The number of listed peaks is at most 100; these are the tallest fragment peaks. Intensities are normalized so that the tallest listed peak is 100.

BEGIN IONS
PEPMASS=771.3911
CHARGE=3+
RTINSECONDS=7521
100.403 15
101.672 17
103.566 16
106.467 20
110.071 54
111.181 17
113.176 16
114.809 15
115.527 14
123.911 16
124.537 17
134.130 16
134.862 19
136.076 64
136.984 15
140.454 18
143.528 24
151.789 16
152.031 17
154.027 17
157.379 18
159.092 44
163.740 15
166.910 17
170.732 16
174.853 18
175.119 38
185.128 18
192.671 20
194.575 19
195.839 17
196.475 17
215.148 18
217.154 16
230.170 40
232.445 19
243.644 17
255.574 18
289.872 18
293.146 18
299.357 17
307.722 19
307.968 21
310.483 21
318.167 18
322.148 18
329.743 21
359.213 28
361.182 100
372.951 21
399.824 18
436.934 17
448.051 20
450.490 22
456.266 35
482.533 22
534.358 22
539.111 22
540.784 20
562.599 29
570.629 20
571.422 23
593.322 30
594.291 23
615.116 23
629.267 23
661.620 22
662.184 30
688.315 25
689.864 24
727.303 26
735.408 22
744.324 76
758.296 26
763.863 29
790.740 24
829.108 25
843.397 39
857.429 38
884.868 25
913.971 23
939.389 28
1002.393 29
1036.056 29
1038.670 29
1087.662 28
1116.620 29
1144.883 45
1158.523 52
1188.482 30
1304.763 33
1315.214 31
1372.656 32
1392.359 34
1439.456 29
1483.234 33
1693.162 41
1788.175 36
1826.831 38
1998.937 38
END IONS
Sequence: (tmt)-EPHTYLAIEWVGPNDGER, confident, 99%
PTMs: a TMT 6/10/11-plex tag on the N-terminus; Monoisotopic mass: 2311.1436 Da; Mass error: +3.4 ppm; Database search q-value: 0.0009; Species: Mytilus galloprovincialis; Neutral mass: 2311.151 Da; Order not shown by the fragments: T4-Y5, L6-I8, E9-W10, G12-D15, G16-E17
Identified fragments: y1 175.119, y3 361.182, y7 744.324, y8 843.397, y10 1158.523, b1 359.213, b2 456.266, b3 593.322, b5 857.429, y7-NH3 727.303, H immonium 110.071, Y immonium 136.076, W immonium 159.092, intact tag 230.170

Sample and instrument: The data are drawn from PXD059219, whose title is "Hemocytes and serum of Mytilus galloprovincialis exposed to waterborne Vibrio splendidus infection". Organism of origin: Mytilus galloprovincialis. Hemolymph pools centrifuged into hemocytes and serum; urea/thiourea/CHAPS lysis, acetone precipitation, TCEP/IAA, trypsin digestion; TMT-10plex labelling (5 control, 5 infected), high-pH reversed-phase fractionation into 8 fractions; nanoLC-MS/MS on LTQ-Orbitrap Elite. Conditions of this sample: run type: fraction series; material: hemocytes; tmt mix: 5 control and 5 Vibrio splendidus infected pools; fraction: high pH fraction 4. Peptides were generated by digestion with trypsin. The instrument in this experiment was LTQ Orbitrap Elite.